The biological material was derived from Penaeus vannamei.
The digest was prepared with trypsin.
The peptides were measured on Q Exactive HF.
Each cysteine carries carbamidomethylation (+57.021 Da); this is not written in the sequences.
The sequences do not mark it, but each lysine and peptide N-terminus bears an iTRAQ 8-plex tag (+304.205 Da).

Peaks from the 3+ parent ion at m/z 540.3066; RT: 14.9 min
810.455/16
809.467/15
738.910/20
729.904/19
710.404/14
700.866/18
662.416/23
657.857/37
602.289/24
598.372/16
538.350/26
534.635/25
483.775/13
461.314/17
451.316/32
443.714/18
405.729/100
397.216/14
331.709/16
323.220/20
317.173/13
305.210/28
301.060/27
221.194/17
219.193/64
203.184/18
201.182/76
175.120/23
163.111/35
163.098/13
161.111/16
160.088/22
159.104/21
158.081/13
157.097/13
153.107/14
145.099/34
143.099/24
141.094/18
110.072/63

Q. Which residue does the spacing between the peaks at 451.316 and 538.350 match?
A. The residue mass of serine (S) is 87.032, which matches the gap of 87.034.

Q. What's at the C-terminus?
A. Lysine, written K.

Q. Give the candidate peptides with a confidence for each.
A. {"RHPDVGDSK": "very high"}

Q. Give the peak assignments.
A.
- y1, 451.316
- y2, 538.350
- y4, 710.404
- y5, 809.467
- b1, 461.314
- b2, 598.372
- b4, 810.455
- b4^2+, 405.729
- b6^2+, 483.775
- b4-17^2+, 397.216
- prec-17^3+, 534.635
- immonium H, 110.072
- whole tag, 305.210